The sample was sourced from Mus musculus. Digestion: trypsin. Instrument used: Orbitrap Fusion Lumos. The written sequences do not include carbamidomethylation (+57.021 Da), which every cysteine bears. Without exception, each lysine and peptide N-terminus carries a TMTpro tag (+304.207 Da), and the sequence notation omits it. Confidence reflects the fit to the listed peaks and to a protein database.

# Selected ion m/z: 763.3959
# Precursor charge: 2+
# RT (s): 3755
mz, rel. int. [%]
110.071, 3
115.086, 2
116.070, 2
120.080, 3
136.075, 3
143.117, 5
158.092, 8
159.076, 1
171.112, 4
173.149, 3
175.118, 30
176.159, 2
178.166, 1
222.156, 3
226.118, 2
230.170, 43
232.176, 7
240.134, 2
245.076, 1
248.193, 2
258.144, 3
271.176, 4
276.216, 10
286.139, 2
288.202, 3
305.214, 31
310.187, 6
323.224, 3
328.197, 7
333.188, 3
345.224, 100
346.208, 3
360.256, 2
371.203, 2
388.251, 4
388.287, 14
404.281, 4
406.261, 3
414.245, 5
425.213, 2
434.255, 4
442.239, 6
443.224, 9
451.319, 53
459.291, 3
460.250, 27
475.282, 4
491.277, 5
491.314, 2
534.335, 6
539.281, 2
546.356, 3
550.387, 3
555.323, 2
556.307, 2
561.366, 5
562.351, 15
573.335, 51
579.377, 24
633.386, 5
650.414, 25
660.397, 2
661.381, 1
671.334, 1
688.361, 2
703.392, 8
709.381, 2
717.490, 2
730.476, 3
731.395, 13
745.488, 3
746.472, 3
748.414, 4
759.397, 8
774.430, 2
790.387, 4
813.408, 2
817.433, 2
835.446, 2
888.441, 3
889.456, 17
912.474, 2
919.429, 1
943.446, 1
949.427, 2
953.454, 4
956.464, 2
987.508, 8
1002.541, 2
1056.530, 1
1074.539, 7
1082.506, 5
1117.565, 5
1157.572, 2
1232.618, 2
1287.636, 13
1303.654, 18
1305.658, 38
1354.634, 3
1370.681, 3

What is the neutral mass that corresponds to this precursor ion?
1524.777 Da, the result of (m/z minus 1.00728) times 2.

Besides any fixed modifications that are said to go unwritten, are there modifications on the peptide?
Yes, this peptide carries oxidation on M1 and deamidation on N8.

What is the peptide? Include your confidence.
M(ox)SVEADIN(deam)GLR (almost certain)

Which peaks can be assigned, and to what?
345.224 -> y3 | 573.335 -> y5 | 305.214 -> cleaved tag | 175.118 -> y1 | 460.250 -> y4 | 889.456 -> b6-CH4SO | 731.395 -> precursor-CH4SO++ | 443.224 -> y4-NH3 | 987.508 -> y9 | 703.392 -> b4-CH4SO | 158.092 -> y1-NH3 | 759.397 -> y7 | 328.197 -> y3-NH3 | 1074.539 -> y10 | 442.239 -> y4-H2O | 1117.565 -> b8-CH4SO | 271.176 -> y2-NH3 | 953.454 -> b6 | 475.282 -> b2-CH4SO | 288.202 -> y2 | 888.441 -> y8 | 774.430 -> b5-CH4SO | 556.307 -> y5-NH3 | 539.281 -> b2 | 688.361 -> y6 | 1002.541 -> b7-CH4SO | 286.139 -> internal IN(deam)G | 1056.530 -> y10-H2O | 671.334 -> y6-NH3

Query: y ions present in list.
y1, y2, y3, y4, y5, y6, y7, y8, y9 and y10.